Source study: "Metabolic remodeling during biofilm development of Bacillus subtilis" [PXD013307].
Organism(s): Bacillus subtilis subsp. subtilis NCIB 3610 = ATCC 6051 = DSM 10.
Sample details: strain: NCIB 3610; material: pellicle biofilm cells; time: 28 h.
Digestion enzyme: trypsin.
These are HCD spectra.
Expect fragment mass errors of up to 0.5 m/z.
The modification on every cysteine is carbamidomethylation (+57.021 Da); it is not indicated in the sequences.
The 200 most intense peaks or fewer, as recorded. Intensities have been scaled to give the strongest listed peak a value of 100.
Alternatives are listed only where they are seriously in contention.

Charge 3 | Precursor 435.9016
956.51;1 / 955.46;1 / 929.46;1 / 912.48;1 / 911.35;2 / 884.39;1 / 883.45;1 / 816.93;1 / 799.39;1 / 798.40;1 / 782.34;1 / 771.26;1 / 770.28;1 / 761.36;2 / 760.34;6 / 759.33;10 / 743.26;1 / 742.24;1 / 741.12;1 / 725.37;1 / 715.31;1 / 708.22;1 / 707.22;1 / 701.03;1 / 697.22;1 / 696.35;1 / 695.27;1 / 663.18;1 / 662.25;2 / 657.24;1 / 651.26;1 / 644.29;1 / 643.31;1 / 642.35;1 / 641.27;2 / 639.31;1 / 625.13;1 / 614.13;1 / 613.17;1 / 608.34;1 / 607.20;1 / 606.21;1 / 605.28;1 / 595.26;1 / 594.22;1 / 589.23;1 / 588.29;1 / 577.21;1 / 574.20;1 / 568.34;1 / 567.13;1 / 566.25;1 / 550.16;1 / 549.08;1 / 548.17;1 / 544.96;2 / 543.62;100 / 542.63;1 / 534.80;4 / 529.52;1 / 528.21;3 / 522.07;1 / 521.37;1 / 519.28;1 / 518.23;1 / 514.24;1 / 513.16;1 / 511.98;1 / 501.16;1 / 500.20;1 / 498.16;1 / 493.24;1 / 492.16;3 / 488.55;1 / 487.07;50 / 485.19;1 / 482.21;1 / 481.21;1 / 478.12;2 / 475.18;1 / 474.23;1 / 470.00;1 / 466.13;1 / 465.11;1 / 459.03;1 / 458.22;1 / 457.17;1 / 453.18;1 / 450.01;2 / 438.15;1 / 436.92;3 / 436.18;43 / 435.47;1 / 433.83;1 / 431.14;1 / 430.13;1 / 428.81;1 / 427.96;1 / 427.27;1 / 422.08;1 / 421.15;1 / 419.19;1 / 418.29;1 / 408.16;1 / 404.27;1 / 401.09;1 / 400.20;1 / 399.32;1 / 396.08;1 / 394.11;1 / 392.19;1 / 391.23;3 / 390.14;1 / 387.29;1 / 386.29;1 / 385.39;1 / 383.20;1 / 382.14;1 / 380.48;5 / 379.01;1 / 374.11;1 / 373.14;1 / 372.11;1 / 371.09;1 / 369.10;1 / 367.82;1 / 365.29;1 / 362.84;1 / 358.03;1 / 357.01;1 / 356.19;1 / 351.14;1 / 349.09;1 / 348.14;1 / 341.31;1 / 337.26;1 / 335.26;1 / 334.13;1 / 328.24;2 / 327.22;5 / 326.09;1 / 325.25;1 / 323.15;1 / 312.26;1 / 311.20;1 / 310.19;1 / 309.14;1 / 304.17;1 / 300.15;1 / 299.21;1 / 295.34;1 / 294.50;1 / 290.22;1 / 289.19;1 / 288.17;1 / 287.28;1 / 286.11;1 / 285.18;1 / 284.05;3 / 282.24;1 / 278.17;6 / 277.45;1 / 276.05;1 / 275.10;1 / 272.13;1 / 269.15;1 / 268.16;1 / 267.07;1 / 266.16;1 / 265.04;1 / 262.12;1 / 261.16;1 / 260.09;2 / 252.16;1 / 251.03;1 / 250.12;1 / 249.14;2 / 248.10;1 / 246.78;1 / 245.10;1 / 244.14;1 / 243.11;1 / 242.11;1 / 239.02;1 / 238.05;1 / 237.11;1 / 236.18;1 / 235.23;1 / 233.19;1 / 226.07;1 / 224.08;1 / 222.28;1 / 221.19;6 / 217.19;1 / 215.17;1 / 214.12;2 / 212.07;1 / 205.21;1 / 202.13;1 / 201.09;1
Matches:
  GYLGRPGLTSER - 99%
Elemental formula: C56H92N18O18
Explained intensity: 47%
Bond coverage: 4 of 11
Organism: Bacillus subtilis
Residues the ladder does not order: G1-Y2, G4-R5, P6-L8, T9-R12
Matched peaks: 221.19 is b2 | 380.48 is y7^2 | 487.07 is y9^2 | 492.16 is y4 | 493.24 is y4 M+1 | 543.62 is y10^2 | 759.33 is y7 | 760.34 is y7 M+1